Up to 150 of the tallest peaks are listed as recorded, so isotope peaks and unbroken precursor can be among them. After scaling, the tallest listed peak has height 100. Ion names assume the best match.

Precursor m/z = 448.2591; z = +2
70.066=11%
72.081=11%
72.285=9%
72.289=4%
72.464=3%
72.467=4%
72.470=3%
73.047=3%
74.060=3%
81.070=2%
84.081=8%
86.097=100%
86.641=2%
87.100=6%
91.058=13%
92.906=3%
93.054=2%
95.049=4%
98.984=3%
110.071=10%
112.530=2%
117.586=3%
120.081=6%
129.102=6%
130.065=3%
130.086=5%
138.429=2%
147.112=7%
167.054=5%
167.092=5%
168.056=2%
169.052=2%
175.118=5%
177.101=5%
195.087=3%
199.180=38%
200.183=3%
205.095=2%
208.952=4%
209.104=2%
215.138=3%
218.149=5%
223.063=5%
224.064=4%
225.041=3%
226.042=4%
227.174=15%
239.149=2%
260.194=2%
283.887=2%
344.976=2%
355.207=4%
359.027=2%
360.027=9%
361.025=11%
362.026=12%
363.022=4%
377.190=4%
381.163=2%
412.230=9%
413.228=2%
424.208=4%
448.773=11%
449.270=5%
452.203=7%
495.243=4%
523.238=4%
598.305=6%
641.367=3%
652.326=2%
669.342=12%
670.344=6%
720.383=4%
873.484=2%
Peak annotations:
y(1): 147.112
y(2): 218.149
y(3): 355.207
y(4): 412.230
y(5): 598.305
y(6): 669.342
b(2): 227.174
y(1)-H2O: 129.102
y(1)-NH3: 130.086
y(6)-NH3: 652.326
a(2): 199.180
internal GH-CO: 167.092
internal GH: 195.087
internal HA: 209.104
internal WGH: 381.163
internal AWGH: 452.203
imm(K-NH3): 84.081
imm(L/I): 86.097
imm(H): 110.071
imm(L/I) 13C: 87.100
a(2) 13C: 200.183
y(6) 13C: 670.344
Candidate: LLAWGHAK [99%]
Mods: none
Error: -4.4 ppm
Backbone bonds with an ion: 6 of 7
Stretches of unproven order: none

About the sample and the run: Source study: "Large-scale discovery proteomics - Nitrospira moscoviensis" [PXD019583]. organism=Nitrospira moscoviensis. Sample conditions: run type: fraction series; strain: M-1; genome: NZ_CP011801.1; material: cells; medium: NOB mineral salts medium with nitrite; setting: membrane bioreactor, steady state; extract: soluble protein fraction, high pH reversed-phase fractionated; fraction: high pH fraction 6. Proteolysis was carried out with trypsin. Spectra were acquired on Q Exactive.